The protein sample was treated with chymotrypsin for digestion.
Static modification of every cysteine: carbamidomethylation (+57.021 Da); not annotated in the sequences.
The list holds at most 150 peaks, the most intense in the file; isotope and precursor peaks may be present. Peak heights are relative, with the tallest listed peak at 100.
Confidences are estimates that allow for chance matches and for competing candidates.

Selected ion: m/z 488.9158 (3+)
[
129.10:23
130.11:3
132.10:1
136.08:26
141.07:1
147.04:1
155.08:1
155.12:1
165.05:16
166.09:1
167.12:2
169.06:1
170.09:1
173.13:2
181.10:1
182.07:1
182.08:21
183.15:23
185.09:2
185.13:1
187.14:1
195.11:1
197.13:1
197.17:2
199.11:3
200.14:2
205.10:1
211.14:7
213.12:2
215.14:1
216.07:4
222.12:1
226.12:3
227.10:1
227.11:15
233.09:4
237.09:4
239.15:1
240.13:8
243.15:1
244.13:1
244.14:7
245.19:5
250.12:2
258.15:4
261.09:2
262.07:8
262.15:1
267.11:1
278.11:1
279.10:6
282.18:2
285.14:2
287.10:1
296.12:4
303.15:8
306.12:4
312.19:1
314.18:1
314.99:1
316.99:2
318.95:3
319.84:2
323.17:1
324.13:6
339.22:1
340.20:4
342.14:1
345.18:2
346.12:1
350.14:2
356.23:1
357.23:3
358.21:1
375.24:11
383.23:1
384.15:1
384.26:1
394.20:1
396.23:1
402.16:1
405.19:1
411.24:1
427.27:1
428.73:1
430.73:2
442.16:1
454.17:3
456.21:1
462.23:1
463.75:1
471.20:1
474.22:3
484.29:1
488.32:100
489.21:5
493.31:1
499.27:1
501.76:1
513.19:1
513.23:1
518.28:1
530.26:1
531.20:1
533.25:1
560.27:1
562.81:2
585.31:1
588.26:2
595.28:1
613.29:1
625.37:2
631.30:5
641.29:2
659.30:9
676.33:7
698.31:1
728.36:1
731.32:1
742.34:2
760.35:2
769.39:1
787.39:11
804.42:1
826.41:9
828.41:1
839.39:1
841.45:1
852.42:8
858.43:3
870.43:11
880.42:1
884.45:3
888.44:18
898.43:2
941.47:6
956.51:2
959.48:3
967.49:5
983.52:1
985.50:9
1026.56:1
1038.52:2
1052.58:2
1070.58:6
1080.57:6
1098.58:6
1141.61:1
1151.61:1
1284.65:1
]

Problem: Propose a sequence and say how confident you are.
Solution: KESEGGAKTPIANY
Confidence in the match: 99%
Alternative assignments: none found

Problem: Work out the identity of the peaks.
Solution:
ion	m/z
immonium Y	136.08
y1+	182.08
b9+	888.44
b8+	787.39
b9-H2O+	870.43
b10+	985.50
b7+	659.30
b2-H2O+	240.13
b11-H2O+	1080.57
y2-NH3+	279.10
b11+	1098.58
a11+	1070.58
b10-H2O+	967.49
a7+	631.30
b2+	258.15
y2+	296.12
b4+	474.22
b6+	588.26
internal PIA	282.18
b3+	345.18
y8-NH3++	430.73
y3-NH3+	350.14
b7-H2O+	641.29
y5-NH3+	560.27
b4-H2O+	456.21
y4-H2O+	462.23
y2-H2O+	278.11
internal PIAN	396.23
internal ESE	346.12
b8-H2O+	769.39
internal TPI	312.19
b5-H2O+	513.23
b8++	394.20
b12-H2O+	1151.61
internal GGAK	314.18
internal GAKT	358.21
internal TPIA	383.23
b12++	585.31